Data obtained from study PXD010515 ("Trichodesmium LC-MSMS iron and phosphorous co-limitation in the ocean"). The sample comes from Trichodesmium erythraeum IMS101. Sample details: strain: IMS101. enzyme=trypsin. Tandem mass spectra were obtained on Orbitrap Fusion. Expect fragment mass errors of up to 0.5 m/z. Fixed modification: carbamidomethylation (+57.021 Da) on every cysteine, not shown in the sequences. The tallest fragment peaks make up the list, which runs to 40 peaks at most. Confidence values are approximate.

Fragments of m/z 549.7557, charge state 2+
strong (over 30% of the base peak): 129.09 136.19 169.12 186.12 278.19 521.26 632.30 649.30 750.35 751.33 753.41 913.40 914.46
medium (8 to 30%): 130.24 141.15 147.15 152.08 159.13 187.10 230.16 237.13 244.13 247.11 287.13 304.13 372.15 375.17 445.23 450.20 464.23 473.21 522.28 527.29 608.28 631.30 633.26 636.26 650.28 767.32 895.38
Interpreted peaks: 147.15 = y1 +K, 278.19 = y2 +M, 464.23 = y3 +W, 521.26 = y4 +G, 649.30 = y5 +Q, 750.35 = y6 +T, 913.40 = y7 +Y, 186.12 = b2 +GQ, 450.20 = b4 +YT, 129.09 = y1-H2O, 631.30 = y5-H2O, 632.30 = y5-NH3, 895.38 = y7-H2O, 169.12 = b2-NH3, 136.19 = immonium Y, 159.13 = immonium W, 522.28 = y4 isotope, 633.26 = y5-NH3 isotope, 650.28 = y5 isotope, 751.33 = y6 isotope, 914.46 = y7 isotope
Best hit: GQYTQGWMK
Reliability: near certain, 99%
Competing matches: nothing close
Modified residues: none; Explained intensity: 74%; Backbone bonds with an ion: 7 of 8; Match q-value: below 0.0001; Protein match: Glucose-6-phosphate 1-dehydrogenase (zwf, Q118F3); Protein positions: 306-314; Measured neutral mass: 1097.497 Da; Order taken from the database: G1-Q2